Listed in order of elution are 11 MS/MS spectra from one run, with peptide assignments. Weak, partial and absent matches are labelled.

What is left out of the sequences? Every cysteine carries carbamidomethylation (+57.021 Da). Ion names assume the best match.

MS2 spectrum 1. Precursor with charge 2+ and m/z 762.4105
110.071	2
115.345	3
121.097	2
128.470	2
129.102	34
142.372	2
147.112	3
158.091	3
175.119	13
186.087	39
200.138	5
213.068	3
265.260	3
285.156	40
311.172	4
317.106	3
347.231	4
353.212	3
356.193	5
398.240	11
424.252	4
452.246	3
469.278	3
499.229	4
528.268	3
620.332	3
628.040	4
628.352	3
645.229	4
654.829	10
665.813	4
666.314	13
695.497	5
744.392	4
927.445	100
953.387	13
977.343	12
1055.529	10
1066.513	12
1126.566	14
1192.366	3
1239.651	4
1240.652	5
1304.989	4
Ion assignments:
175.119  y1 +R
927.445  y8
1055.529  y9 +K
528.268  y9++
1126.566  y10 +A
1239.651  y11 +L
620.332  y11++
186.087  b2 +GQ
285.156  b3 +V
398.240  b4 +L
469.278  b5 +A
452.246  b5-NH3
158.091  a2
200.138  int AK
110.071  immonium H
1240.652  y11 isotope
What it could be:
1. GQVLAKPGTVTCHR [0.90]
Calculated monoisotopic mass: 1522.8038 Da
Error: +1.7 ppm
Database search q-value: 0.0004
Residues the ladder does not order: G1-Q2, P7-H13

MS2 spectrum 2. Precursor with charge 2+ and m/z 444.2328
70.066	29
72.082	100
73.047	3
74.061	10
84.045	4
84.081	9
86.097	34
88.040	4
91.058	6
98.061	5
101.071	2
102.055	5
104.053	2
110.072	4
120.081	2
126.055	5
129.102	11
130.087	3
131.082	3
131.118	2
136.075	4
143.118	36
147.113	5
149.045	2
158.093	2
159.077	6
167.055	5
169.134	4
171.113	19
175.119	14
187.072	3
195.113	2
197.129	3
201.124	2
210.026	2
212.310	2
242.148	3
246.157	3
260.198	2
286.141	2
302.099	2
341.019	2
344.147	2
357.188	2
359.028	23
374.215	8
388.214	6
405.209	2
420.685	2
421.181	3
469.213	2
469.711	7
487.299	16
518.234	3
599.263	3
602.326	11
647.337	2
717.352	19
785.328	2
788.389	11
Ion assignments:
175.119  y1 +R
246.157  y2 +A
374.215  y3 +Q
487.299  y4 +I
602.326  y5 +D
717.352  y6 +D
788.389  y7 +A
171.113  b2 +VA
286.141  b3 +D
158.093  y1-NH3
357.188  y3-NH3
143.118  a2
159.077  int AD-CO
187.072  int AD
242.148  int IQ
302.099  int ADD
344.147  int DDI
72.082  immonium V
84.045  immonium Q-NH3
86.097  immonium L/I
88.040  immonium D
101.071  immonium Q
What it could be:
1. VADDIQAR [0.99]
Calculated monoisotopic mass: 886.4508 Da
Error: +0.2 ppm
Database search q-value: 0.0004
Residues the ladder does not order: none

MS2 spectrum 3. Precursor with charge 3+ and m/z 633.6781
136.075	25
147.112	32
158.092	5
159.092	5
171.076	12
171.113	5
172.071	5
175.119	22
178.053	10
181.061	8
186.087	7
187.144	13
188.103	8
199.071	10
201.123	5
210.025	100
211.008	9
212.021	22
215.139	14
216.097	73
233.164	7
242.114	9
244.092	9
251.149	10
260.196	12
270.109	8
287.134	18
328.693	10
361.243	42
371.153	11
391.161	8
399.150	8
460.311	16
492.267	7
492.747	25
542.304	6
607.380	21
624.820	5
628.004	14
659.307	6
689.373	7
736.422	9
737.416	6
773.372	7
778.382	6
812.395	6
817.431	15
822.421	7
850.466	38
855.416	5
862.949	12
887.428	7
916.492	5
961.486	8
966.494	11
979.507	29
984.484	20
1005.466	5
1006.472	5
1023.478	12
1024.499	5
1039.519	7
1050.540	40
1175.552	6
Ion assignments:
175.119  y1 +R
328.693  y5++
492.267  y8++ +PTE
822.421  y15++
542.304  b6
689.373  b7 +F
817.431  b8 +Q
916.492  b9 +V
862.949  b16++
158.092  y1-NH3
966.494  y8-NH3
628.004  p-NH3+++
What it could be:
1. RVGGATFQVPTEIRPDR [0.90]
Calculated monoisotopic mass: 1898.0122 Da
Error: +0.1 ppm
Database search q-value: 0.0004
Residues the ladder does not order: R1-V2, G3-T6, P10-E12, I13-D16
Looks chimeric with: TNAENEFVTIK (2+), giving y1 147.112, b2 216.097, y2 260.196, b3 287.134, y3 361.243, y4 460.311, y5 607.380, y6 736.422, y7 850.466, y8 979.507, y9 1050.540

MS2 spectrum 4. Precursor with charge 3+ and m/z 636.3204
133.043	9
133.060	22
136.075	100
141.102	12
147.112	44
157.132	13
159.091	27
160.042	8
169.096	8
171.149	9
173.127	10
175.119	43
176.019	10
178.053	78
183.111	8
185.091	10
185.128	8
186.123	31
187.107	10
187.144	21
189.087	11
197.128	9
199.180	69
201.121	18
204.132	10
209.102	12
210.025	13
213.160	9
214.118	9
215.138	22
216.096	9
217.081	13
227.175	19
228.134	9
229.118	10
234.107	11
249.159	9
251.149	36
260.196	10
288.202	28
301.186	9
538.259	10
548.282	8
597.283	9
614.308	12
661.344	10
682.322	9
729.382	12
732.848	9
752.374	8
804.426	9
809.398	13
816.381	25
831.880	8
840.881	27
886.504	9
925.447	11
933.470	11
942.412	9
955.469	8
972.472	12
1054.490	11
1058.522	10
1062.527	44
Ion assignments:
175.119  y1 +R
288.202  y2 +L
548.282  y4 +EM
804.426  y6 +QK
933.470  y7 +E
1062.527  y8 +E
682.322  y11++ +SDV
732.848  y12++ +T
840.881  y14++ +DT
227.175  b2 +IL
831.880  y14-H2O++
199.180  a2
What it could be:
1. ILDTTSDVEEQKEMLR [0.99]
Calculated monoisotopic mass: 1905.9354 Da
Error: +2.1 ppm
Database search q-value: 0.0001
Residues the ladder does not order: D3-T4, S6-V8, Q11-K12, E13-M14

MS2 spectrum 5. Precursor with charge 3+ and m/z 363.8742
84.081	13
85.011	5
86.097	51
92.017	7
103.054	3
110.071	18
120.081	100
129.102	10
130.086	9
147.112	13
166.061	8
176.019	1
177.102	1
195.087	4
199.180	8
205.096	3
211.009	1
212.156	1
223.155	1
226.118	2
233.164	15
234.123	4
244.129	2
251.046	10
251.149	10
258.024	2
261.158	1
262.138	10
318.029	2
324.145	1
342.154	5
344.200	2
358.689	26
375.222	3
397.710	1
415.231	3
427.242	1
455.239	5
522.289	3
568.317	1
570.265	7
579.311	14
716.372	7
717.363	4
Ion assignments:
147.112  y1 +K
262.138  y2 +D
375.222  y3 +I
522.289  y4 +F
579.311  y5 +G
716.372  y6 +H
358.689  y6++
415.231  y7++ +I
261.158  b2 +FI
568.317  b5 +IHG
129.102  y1-H2O
130.086  y1-NH3
244.129  y2-H2O
233.164  a2
177.102  int GF-CO
195.087  int HG
205.096  int GF
223.155  int IH-CO
251.149  int IH
342.154  int HGF
455.239  int IHGF
84.081  immonium K-NH3
86.097  immonium L/I
110.071  immonium H
120.081  immonium F
What it could be:
1. FIIHGFIDK [0.80]
2. FIIHGFLDK [0.15]
Mass alone cannot separate the I and L versions.

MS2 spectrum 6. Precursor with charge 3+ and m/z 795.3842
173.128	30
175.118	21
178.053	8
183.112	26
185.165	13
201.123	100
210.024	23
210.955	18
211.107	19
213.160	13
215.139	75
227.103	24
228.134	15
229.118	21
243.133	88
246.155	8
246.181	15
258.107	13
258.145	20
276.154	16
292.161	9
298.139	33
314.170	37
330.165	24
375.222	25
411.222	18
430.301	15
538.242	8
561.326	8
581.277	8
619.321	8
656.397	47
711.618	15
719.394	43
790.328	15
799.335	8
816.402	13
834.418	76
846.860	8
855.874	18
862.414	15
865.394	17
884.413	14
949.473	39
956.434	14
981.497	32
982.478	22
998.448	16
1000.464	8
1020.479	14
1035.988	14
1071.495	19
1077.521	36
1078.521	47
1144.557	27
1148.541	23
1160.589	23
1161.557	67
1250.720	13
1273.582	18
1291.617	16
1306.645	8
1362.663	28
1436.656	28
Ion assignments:
246.181  y2 +VK
430.301  y4 +AL
656.397  y6 +PE
1160.589  y11
1291.617  y12 +M
884.413  y16++
1078.521  y20++
229.118  b2 +EV
956.434  b9
211.107  b2-H2O
298.139  b3-H2O
538.242  b10-H2O++
799.335  b15-H2O++
855.874  b16-H2O++
201.123  a2
314.170  int EAL
411.222  int LPEA
What it could be:
1. EVSTSLHMAHMGCSSLPEALVK [0.90]
Calculated monoisotopic mass: 2383.1334 Da
Error: -1.1 ppm
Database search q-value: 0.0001
Residues the ladder does not order: E1-V2, S3-L6, H7-A9, G12-L16, P17-E18, A19-L20, V21-K22

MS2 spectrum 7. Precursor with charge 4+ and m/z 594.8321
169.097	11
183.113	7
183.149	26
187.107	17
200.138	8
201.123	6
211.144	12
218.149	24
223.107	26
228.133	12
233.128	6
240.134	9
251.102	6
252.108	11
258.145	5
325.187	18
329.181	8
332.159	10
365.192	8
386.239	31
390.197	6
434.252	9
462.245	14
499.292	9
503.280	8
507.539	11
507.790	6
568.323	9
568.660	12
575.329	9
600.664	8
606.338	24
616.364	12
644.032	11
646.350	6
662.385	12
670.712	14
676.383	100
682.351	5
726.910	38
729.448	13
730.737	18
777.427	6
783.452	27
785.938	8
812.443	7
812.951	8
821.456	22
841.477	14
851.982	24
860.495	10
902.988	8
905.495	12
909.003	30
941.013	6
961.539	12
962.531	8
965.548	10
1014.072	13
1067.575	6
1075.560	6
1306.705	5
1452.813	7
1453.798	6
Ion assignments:
218.149  y2 +AK
386.239  y4 +PA
841.477  y9
499.292  y10++ +R
662.385  y13++ +NIV
1452.813  y14 +E
726.910  y14++
783.452  y15++ +I
851.982  y16++ +H
568.323  y16+++
909.003  y17++ +N
606.338  y17+++
965.548  y18++ +I
644.032  y18+++
1014.072  y19++ +P
676.383  y19+++
507.539  y19++++
730.737  y20+++ +Y
187.107  b2 +VS
200.138  y2-H2O
201.123  y2-NH3
169.097  b2-H2O
332.159  b3-H2O
183.149  int PI-CO
211.144  int PI
223.107  int SY-CO
228.133  int IN
240.134  int APA
251.102  int SY
252.108  int NH
325.187  int PIN
365.192  int INH
462.245  int PINH
575.329  int PINHI
507.790  y19++++ isotope
568.660  y16+++ isotope
What it could be:
1. VSYPINHIENIVRPISSAPAAK [0.99]
Calculated monoisotopic mass: 2375.2961 Da
Error: +1.3 ppm
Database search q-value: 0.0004
Residues the ladder does not order: V1-S2, N10-V12, P14-A18, P19-A20, A21-K22

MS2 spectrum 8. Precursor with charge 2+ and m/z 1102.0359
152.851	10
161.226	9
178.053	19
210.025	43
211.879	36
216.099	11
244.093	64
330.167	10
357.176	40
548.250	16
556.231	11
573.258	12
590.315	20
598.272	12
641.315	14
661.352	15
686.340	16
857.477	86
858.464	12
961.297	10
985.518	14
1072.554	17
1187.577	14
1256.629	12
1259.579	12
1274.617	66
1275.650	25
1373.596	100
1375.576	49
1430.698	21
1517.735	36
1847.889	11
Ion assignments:
590.315  y5
661.352  y6 +A
857.477  y8 +PV
985.518  y10 +GA
1072.554  y11 +S
1187.577  y12 +D
1274.617  y13 +S
1430.698  y15 +GV
1517.735  y16 +S
244.093  b2 +NE
357.176  b3 +I
573.258  b5 +TD
686.340  b6 +L
1256.629  y13-H2O
556.231  b5-NH3
216.099  a2
330.167  int ITD
What it could be:
1. NEITDLSGVSDSGAPVANTDIK [0.99]
Calculated monoisotopic mass: 2202.0652 Da
Error: -3.6 ppm
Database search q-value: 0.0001
Residues the ladder does not order: N1-E2, T4-D5, G8-V9, G13-A14, P15-V16, N18-K22

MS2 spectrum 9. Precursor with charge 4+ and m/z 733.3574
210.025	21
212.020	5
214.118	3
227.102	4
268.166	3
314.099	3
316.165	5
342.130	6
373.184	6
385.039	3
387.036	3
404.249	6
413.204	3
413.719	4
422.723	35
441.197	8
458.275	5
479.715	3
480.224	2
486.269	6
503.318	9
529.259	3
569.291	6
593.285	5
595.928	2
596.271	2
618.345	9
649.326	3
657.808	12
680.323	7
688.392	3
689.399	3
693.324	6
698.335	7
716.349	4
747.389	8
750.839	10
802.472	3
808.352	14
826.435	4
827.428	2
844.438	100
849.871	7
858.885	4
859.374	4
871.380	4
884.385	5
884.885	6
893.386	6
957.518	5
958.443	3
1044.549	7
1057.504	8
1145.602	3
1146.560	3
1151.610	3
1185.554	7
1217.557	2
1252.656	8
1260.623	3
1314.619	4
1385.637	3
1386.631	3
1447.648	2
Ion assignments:
404.249  y3 +KEK
503.318  y4 +V
618.345  y5 +D
747.389  y6 +E
844.438  y7 +P
422.723  y7++
957.518  y8 +I
1044.549  y9 +S
1145.602  y10 +T
1260.623  y11 +D
268.166  b3 +GLP
486.269  b5 +AF
826.435  y7-H2O
413.719  y7-H2O++
1185.554  y21-H2O++
884.385  b17-H2O++
884.885  b17-NH3++
458.275  a5
227.102  int PE
316.165  int PAF
342.130  int PED
373.184  int PAFG
441.197  int PEDV
569.291  int PEDVK
698.335  int PEDVKE
What it could be:
1. GLPAFGIYGHDVQEADDTSIPEDVKEK [0.90]
Calculated monoisotopic mass: 2929.3981 Da
Error: +0.8 ppm
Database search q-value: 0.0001
Residues the ladder does not order: G1-P3, A4-F5, G6-D16, K25-K27

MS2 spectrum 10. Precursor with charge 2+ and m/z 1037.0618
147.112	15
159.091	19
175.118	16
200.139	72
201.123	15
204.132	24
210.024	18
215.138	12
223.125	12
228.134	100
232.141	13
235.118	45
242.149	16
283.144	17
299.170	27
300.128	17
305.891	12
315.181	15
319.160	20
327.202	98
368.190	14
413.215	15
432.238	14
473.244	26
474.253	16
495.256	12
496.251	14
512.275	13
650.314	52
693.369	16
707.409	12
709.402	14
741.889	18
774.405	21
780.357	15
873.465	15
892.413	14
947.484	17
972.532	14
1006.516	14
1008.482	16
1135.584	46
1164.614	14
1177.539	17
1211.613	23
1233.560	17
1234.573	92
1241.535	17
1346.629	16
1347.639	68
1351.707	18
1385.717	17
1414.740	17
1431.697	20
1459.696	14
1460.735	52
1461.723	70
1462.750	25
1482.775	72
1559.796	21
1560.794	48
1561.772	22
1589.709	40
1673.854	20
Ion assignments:
147.112  y1 +K
204.132  y2 +G
319.160  y3 +D
432.238  y4 +I
774.405  y7 +DLN
873.465  y8 +V
972.532  y9 +V
1135.584  y10 +Y
1385.717  y12 +HI
693.369  y12++
1482.775  y13 +P
741.889  y13++
228.134  b2 +NL
327.202  b3 +V
1414.740  b12
473.244  b4-NH3
200.139  a2
709.402  int PHIYVV
What it could be:
1. NLVYTPHIYVVDLNIDGK [0.90]
Calculated monoisotopic mass: 2072.0942 Da
Error: +7.1 ppm
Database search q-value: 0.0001
Residues the ladder does not order: N1-L2, Y4-T5, H7-I8, L13-N14

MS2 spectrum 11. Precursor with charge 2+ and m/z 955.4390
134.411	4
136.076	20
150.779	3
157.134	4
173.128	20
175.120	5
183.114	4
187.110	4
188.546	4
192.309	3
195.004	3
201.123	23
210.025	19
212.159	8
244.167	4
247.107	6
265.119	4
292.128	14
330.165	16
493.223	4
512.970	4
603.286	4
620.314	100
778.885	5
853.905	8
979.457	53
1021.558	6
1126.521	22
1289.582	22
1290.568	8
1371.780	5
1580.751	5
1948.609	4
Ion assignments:
175.120  y1 +R
620.314  y5
979.457  y8 +PFD
1126.521  y9 +F
1289.582  y10 +Y
201.123  b2 +SL
330.165  b3 +E
493.223  b4 +Y
1290.568  b10
183.114  b2-H2O
603.286  b5-H2O
173.128  a2
292.128  int YQ
136.076  immonium Y
What it could be:
1. SLEYQYFPFDPQGYR [0.99]
Calculated monoisotopic mass: 1908.8683 Da
Error: -2.5 ppm
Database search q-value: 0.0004
Residues the ladder does not order: S1-L2, P8-D10, P11-Y14

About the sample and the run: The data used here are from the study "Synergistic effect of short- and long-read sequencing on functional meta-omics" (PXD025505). Proteins co-extracted from frozen feces (Qiagen AllPrep, APP buffer precipitation); 1 µg run into one SDS gel band, in-gel reduction, alkylation and trypsin digestion; nanoLC-MS/MS with a 120 min gradient on a Q Exactive HF, data-dependent top-10. The digest was prepared with trypsin. The mass spectrometer was Q Exactive HF.